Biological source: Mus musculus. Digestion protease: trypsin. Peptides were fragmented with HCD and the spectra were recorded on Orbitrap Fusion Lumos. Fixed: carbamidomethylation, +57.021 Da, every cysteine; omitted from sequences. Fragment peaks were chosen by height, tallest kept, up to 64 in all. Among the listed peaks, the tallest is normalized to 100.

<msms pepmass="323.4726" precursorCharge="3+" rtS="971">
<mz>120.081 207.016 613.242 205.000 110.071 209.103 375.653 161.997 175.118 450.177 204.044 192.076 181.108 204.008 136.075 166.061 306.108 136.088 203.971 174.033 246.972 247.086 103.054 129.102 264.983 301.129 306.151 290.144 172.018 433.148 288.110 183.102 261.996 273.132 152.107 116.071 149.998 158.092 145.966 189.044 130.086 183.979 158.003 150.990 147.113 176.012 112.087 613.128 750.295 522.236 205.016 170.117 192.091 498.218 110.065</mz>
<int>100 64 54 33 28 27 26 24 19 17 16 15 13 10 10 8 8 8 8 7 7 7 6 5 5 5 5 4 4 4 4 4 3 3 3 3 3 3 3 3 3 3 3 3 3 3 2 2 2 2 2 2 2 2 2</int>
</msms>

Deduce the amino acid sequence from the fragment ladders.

Precursor m/z 323.4726, charge 3+, neutral mass 967.396 Da.

Reading from the C-terminal end, the y series starts at water plus a proton (19.018):
y1 175.118: +156.100 = R
y2 290.144: +115.026 = D
y3 450.177: +160.033 = C(+57.02)
y4 613.242: +163.065 = Y
y5 750.295: +137.053 = H
From the end of the y ladder to the whole peptide (MH+): 218.11 = a gap (could be A + F, in either order)

Putting the steps together: [gap 218.11]HYCDR. This is not a full sequence.

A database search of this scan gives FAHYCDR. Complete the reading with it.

218.11: FA, 218.106 by calculation
The peptide's calculated mass is 967.397 Da.

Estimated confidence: 99%
Identified fragments: 175.118 y1 | 290.144 y2 | 450.177 y3 | 613.242 y4 | 750.295 y5 | 375.653 y5^2+ | 158.092 y1-NH3 | 433.148 y3-NH3 | 181.108 int AH-CO | 209.103 int AH | 273.132 int HY-CO | 301.129 int HY | 110.071 immonium H | 112.087 immonium R-NH3 | 120.081 immonium F | 136.075 immonium Y